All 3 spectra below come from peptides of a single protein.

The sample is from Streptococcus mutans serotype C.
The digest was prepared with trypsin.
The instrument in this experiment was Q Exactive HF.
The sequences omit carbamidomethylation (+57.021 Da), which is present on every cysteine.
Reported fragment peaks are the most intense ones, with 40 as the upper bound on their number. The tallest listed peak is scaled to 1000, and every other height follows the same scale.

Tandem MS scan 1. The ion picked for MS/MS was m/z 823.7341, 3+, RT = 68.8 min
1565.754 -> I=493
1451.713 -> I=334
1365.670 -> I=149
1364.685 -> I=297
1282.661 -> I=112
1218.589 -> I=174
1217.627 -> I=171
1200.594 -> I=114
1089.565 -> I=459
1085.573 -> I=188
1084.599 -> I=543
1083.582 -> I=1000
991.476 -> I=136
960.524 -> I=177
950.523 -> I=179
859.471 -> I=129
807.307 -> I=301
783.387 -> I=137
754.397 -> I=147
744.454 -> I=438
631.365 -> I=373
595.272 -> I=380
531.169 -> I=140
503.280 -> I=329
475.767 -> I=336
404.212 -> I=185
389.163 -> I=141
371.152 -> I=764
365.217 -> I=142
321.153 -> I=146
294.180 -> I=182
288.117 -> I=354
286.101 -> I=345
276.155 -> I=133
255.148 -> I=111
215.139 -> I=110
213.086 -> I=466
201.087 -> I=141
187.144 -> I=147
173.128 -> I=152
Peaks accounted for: 276.16 y2, 404.21 y3, 503.28 y4, 631.37 y5, 744.45 y6, 859.47 y7, 960.52 y8, 1089.57 y9, 1217.63 y10, 1364.69 y11, 1451.71 y12, 1565.75 y13, 783.39 y13++, 991.48 y17++, 288.12 b3, 389.16 b4, 1200.59 y10-NH3, 371.15 b4-H2O, 187.14 internal-TI-CO, 201.09 internal-AE, 215.14 internal-TI
Interpretation: SAETVDSTINSFQETDLKVQEK (99%)

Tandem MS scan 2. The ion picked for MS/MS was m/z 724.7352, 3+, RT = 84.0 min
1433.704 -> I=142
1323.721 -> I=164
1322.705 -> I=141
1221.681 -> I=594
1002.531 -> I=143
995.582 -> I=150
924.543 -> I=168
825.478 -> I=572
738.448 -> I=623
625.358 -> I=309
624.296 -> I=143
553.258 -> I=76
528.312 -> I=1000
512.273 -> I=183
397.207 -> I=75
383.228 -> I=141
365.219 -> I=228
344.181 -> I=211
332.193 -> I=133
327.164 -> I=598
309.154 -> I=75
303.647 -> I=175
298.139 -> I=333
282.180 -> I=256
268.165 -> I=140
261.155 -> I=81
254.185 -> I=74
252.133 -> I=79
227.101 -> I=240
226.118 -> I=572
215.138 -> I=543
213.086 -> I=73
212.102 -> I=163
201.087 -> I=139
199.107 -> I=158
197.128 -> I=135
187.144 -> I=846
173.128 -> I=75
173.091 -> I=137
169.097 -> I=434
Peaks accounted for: 261.16 y2, 332.19 y3, 528.31 y5, 738.45 y7, 825.48 y8, 924.54 y9, 995.58 y10, 1221.68 y12, 215.14 b2, 344.18 b3, 512.27 b5, 625.36 b6, 197.13 b2-H2O, 187.14 a2, 169.10 internal-PA, 173.09 internal-EA-CO, 199.11 internal-TP, 201.09 internal-EA, 226.12 internal-PQ, 227.10 internal-EP, 268.17 internal-PVA, 282.18 internal-PAI, 298.14 internal-EPA, 309.15 internal-PQT-H2O, 327.16 internal-PQT, 397.21 internal-PEAV, 553.26 internal-PQTPE, 624.30 internal-PQTPEA
Interpretation: TLEPAIPQTPEAVSPLPVANK (99%)

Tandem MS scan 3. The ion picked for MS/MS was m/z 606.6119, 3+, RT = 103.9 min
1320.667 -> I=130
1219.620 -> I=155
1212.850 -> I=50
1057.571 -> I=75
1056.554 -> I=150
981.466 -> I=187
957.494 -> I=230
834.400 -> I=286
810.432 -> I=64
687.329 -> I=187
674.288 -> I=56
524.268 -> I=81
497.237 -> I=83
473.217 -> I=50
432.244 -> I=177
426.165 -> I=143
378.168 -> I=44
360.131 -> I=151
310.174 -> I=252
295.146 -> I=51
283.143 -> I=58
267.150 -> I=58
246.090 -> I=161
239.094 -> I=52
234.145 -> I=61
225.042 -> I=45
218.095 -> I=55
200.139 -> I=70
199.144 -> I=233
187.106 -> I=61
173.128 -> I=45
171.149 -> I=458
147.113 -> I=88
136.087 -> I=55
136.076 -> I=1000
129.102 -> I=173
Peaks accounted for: 147.11 y1, 310.17 y2, 524.27 y4, 687.33 y5, 834.40 y6, 981.47 y7, 246.09 b2, 360.13 b3, 473.22 b4, 674.29 b6, 129.10 y1-H2O, 218.10 a2, 426.17 internal-FYD, 136.08 imm. Y
Interpretation: NMNINSYFFYDVYK (99%)

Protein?
Dextranase (dexA, Q54443).

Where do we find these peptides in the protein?
SAETVDSTINSFQETDLKVQEK (15-36), NMNINSYFFYDVYK (248-261), TLEPAIPQTPEAVSPLPVANK (753-773).

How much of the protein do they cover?
Together they cover 57 out of 850 residues (7%).